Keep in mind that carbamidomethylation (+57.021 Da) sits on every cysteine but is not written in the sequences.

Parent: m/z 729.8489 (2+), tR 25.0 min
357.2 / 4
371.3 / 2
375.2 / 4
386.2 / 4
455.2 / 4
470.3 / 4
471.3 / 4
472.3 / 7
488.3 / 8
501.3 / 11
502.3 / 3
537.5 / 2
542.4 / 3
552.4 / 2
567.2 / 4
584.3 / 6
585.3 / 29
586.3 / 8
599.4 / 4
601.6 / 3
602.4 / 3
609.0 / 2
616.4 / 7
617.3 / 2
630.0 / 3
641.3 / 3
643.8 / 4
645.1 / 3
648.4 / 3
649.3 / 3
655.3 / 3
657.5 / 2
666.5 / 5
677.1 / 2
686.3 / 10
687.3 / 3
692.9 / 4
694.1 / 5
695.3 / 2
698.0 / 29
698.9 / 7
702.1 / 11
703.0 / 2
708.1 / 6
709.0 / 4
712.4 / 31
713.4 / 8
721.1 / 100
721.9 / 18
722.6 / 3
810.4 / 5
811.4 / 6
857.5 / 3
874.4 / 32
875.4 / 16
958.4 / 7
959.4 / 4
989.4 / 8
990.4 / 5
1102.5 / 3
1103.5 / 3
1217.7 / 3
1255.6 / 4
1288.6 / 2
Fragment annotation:
m/z 501.3: y5
m/z 648.4: y6 +M[+15.9949]
m/z 874.4: y8 +PE
m/z 989.4: y9 +D
m/z 1102.5: y10 +L
m/z 1217.7: y11 +D
m/z 1288.6: y12 +A
m/z 357.2: b3 +[+42.0106]-KAD
m/z 470.3: b4 +L
m/z 585.3: b5 +D
m/z 811.4: b7 +PE
m/z 958.4: b8 +M[+15.9949]
m/z 1255.6: b11 +PAE
m/z 386.2: y4-18
m/z 567.2: b5-18
m/z 721.1: prec-18^2+
m/z 502.3: y5 M+1
m/z 586.3: b5 M+1
m/z 875.4: y8 M+1
m/z 959.4: b8 M+1
m/z 990.4: y9 M+1
ID: [+42.0106]-KADLDPEM[+15.9949]PAEGK
Probability correct: 0.85
Other candidates: something unlisted, probability 0.15
Modifications: acetylation on the N-terminus and oxidation on M8; Formula: C61H99N15O24S; Monoisotopic mass: 1457.6708 Da; Error: +8.5 ppm; Bond coverage: 8 of 12; Residues whose order the peaks leave open: P6-E7, P9-E11, G12-K13

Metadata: Sample conditions: run type: standard; material: synthetic tryptic peptide pool. Data were collected with CID fragmentation on Orbitrap Fusion ETD. MS2 resolution: low (0.5 m/z tolerance). Material: synthetic peptides.